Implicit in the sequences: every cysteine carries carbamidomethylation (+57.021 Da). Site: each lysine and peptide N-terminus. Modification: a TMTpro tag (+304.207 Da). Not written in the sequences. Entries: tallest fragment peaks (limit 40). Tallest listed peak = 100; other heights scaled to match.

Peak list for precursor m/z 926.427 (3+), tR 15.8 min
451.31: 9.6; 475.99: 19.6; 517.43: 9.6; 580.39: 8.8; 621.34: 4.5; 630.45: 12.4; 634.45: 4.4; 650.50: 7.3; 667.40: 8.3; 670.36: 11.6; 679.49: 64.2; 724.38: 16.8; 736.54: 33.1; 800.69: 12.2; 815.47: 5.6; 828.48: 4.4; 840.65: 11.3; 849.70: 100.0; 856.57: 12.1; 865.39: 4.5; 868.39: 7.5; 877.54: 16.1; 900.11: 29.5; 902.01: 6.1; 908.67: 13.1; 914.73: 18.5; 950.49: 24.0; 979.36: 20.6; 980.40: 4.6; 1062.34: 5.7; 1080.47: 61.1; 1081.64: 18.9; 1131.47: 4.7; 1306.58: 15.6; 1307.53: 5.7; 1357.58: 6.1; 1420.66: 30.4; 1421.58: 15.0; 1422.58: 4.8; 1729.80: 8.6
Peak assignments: 451.31: y1 +K, 580.39: y2 +E, 667.40: y3 +S, 724.38: y4 +G, 950.49: y6 +PE, 475.99: y6^2, 1131.47: y7 +T(ph), 1357.58: y9 +PE, 679.49: y9^2, 736.54: y10^2 +N, 849.70: y12^2 +PE, 900.11: y13^2 +T, 634.45: b3 +SNQ, 979.36: b6 +DTE, 1080.47: b7 +T, 1306.58: b9 +PE, 1420.66: b10 +N, 914.73: b13^2 +PET(ph), 517.43: y7-H3PO4^2, 630.45: y9-H3PO4^2, 670.36: y9-H2O^2, 1062.34: b7-H2O, 1729.80: b13-H3PO4, 865.39: b13-H3PO4^2, 800.69: y11^2 or y12-H3PO4^2, 980.40: b6+i, 1081.64: b7+i, 1307.53: b9+i, 1421.58: b10+i
First choice: SNQDTETPENPET(ph)PEGSEK, probability 99%
Chemical formula: C99[13C]14H180N25[15N]4O49P; Calculated monoisotopic mass: 2776.2573 Da; Intensity explained: 86%; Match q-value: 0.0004; Source protein: Uncharacterized protein C7orf57 homolog (Gm11992, Q5SS90); Protein positions: 255-273; Observed mass: 2776.259 Da; Order not fixed by the main ion series: S1-Q3, D4-E6, P8-E9, P11-E12, P14-E15

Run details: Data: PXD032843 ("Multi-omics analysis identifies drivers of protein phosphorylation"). The analysed material came from Mus musculus. The sample: strain: Collaborative Cross strains (mixed in multiplex); material: kidney; treatment: fasted 6 hours; extract: Fe-NTA phosphopeptide enrichment; multiplexed samples: male and female mice of 58 Collaborative Cross strains plus pooled reference. Peptides were generated by digestion with trypsin. Dissociation method: CID. Fragment masses are of low resolution, good to about 0.5 m/z.